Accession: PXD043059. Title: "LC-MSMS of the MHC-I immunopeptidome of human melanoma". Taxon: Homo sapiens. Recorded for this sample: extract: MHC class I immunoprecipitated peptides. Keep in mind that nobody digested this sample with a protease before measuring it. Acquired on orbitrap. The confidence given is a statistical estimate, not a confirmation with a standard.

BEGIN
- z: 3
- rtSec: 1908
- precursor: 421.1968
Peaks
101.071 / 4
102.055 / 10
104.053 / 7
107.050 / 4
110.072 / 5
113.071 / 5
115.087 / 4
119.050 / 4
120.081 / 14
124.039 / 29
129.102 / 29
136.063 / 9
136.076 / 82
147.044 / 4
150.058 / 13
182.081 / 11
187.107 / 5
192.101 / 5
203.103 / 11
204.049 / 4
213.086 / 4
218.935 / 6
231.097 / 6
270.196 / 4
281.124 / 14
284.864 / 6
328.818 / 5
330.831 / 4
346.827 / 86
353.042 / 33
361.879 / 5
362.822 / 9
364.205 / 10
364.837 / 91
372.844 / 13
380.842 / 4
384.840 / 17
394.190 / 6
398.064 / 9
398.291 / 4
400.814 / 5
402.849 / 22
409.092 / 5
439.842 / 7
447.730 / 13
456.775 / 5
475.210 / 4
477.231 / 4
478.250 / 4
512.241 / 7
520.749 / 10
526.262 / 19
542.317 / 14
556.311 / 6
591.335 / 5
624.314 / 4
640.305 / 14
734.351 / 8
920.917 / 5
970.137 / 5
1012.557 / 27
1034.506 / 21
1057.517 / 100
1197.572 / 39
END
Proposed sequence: GM[Oxidation]NRFNSRTY 99%
Formula: C52H80N18O17S | Calculated monoisotopic mass: 1260.5670 Da | Cleavages seen: 5 of 9 | From protein: DNA (cytosine-5)-methyltransferase 1 (DNMT1, P26358) | Location: 1231-1240 | Taxon: Homo sapiens | Observed mass: 1260.569 Da
Peak annotations: 104.05 -> imm M; 120.08 -> imm F; 136.08 -> imm Y; 182.08 -> y(1)+; 394.19 -> y(6)++; 475.21 -> b(4)+; 520.75 -> y(8)-NH3++; 526.26 -> y(4)+; 640.31 -> y(5)+; 1057.52 -> y(8)+